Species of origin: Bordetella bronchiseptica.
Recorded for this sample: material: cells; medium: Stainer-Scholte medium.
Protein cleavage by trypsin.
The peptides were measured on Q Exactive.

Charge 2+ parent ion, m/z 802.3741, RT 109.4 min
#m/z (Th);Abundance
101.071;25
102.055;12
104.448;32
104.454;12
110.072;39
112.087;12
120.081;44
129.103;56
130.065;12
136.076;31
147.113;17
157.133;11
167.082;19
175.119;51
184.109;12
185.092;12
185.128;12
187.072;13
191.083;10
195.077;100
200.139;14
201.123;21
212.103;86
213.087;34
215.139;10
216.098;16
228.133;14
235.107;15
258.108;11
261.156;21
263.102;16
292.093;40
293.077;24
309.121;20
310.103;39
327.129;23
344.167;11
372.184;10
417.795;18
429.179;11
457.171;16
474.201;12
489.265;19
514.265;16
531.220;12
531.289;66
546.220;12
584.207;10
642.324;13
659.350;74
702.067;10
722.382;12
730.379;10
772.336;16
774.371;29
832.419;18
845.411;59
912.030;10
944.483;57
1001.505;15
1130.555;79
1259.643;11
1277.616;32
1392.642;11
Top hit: NPDFGEVADQPGTTR (confident)
Molecular formula: C67H102N20O26 | Calculated mass: 1602.7274 Da | Matched intensity: 62% | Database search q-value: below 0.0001 | From protein: G domain-containing protein (BB4907, A0A0H3LS04) | Species: Bordetella bronchiseptica | Measured neutral mass: 1602.734 Da | Order not fixed by the main ion series: N1-P2, P11-T14
Peak identities: imm(Q) at 101.071 | imm(E) at 102.055 | imm(R-NH3) at 112.087 | imm(F) at 120.081 | y1+ at 175.119 | a2+ at 184.109 | int PD-CO at 185.092 | int GE at 187.072 | b2-NH3+ at 195.077 | b2+ at 212.103 | int PD at 213.087 | int DF-CO at 235.107 | int DF at 263.102 | b3-H2O+ at 309.121 | b3-NH3+ at 310.103 | b3+ at 327.129 | b4-NH3+ at 457.171 | b4+ at 474.201 | y5-NH3+ at 514.265 | b5+ at 531.220 | y5+ at 531.289 | int PDFGE at 546.220 | y6-NH3+ at 642.324 | y6+ at 659.350 | y7+ at 774.371 | y8+ at 845.411 | y9+ at 944.483 | y11+ at 1130.555 | y12+ at 1277.616 | y13+ at 1392.642